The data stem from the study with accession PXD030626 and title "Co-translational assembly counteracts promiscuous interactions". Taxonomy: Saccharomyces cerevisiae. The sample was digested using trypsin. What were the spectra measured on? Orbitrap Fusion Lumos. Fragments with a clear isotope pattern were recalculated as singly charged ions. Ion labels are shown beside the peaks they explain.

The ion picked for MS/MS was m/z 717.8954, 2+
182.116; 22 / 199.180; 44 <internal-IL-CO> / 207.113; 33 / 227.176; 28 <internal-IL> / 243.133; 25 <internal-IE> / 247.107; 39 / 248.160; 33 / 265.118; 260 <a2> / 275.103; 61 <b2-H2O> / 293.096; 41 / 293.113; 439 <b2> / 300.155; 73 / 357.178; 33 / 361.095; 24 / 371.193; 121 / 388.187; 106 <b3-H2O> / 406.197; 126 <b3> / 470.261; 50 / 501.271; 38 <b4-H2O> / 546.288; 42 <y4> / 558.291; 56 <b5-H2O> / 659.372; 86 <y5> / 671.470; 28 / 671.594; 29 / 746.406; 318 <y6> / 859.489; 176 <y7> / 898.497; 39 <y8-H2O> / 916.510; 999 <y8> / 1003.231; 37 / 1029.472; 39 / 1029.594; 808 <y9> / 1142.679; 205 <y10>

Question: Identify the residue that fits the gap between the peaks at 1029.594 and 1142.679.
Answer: gap=113.085; residue=leucine or isoleucine (L/I); residue mass=113.084

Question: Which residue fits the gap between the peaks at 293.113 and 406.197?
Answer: A difference of 113.084 is observed; it matches leucine or isoleucine (L/I), residue mass 113.084.

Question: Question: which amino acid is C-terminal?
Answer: R, arginine.

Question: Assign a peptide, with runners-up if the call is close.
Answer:
  EYILGLSIELER	high